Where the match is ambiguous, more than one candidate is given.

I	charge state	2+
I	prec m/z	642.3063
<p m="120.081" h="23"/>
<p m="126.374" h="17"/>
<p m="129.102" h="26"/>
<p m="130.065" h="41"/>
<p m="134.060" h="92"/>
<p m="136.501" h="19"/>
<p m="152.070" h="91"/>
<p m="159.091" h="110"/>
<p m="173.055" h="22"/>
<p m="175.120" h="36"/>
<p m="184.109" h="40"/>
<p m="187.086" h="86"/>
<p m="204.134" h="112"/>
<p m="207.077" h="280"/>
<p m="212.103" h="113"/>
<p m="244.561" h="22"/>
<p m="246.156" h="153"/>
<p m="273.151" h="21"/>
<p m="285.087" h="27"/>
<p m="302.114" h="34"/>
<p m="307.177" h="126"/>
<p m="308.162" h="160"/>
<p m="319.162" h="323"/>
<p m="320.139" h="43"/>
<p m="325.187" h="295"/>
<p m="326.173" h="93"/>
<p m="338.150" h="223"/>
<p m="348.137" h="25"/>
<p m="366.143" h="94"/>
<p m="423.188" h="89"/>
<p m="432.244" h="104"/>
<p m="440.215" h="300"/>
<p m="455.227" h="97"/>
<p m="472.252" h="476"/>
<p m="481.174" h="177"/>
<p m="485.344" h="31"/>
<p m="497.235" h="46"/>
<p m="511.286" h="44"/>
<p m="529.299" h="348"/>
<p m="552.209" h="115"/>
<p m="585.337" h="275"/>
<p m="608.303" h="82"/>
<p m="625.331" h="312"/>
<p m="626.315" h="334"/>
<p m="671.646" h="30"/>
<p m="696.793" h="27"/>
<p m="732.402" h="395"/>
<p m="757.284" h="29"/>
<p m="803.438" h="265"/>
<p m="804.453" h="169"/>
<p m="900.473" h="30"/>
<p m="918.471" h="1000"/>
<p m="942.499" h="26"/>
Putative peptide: YW[+15.9949]DAFLPEAR (75%) or none of these (25%)
Measured neutral mass: 1282.598 Da
Fragment assignments:
imm(F): 120.081
imm(W): 159.091
y1: 175.120
y2: 246.156
a2: 338.150
b2-H2O: 348.137
b2: 366.143
y4-NH3: 455.227
y4: 472.252
b3: 481.174
b4: 552.209
y5: 585.337
y6: 732.402
y7: 803.438
y8: 918.471

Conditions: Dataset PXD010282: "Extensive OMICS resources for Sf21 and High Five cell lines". Species in the dataset: Spodoptera frugiperda and Trichoplusia ni. Conditions of this sample: strain: High Five; material: cells; extract: tryptic peptides, high pH reversed-phase prefractionated; method: MaxQuant Andromeda peak list, HCD FTMS. Enzyme used for proteolysis: trypsin. Peaks come from MaxQuant's processed lists, in which most multiply charged fragments are given as 1+.